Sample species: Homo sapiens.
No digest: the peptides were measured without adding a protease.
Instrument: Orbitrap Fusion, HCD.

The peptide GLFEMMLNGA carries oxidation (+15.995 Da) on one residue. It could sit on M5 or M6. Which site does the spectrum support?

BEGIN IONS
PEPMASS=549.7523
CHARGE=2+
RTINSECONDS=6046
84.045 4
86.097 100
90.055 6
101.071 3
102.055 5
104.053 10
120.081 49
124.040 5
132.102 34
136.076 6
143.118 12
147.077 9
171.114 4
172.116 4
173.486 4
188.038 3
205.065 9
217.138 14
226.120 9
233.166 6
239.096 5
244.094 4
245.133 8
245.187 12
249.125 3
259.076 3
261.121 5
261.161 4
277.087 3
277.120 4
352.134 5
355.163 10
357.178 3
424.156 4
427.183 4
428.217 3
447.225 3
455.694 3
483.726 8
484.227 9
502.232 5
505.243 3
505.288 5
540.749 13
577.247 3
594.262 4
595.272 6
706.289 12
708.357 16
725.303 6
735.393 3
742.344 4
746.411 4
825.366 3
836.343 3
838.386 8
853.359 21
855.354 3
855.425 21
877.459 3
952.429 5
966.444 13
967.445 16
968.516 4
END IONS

With the modification at M5, the peptide reads GLFEM[+15.9949]MLNGA. With the modification on M5 there is a fit to y5 at 505.243 and b5 at 594.262; with it on M6 there is not.

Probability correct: 0.98
Assigned peaks: 86.097: imm L/I, 120.081: imm F, 217.138: internal ML-CO, 540.749: prec-H2O^2+, 143.118: a2, 104.053: imm M, 147.077: y2, 838.386: b7, 245.133: internal ML, 90.055: y1, 233.166: internal LF-CO, 725.303: b6, 102.055: imm E, 261.121: y3, 952.429: b8, 261.161: internal LF, 277.120: internal FE, 594.262: b5, 84.045: imm E-H2O, 244.094: y3-NH3, 171.114: b2, 424.156: internal FEM[+15.9949], 259.076: internal EM[+15.9949]-H2O, 357.178: y4-NH3, 505.243: y5, 447.225: b4, 249.125: internal FE-CO, 277.087: internal EM[+15.9949]
Apparently also in the isolation window: GM[+15.9949]FPQEFII, charge 2, m/z 549.27; its peaks: 132.102: y1, 205.065: b2, 245.187: y2, 352.134: b3, 577.247: b5, 706.289: b6, 746.411: y6, 853.359: b7, 966.444: b8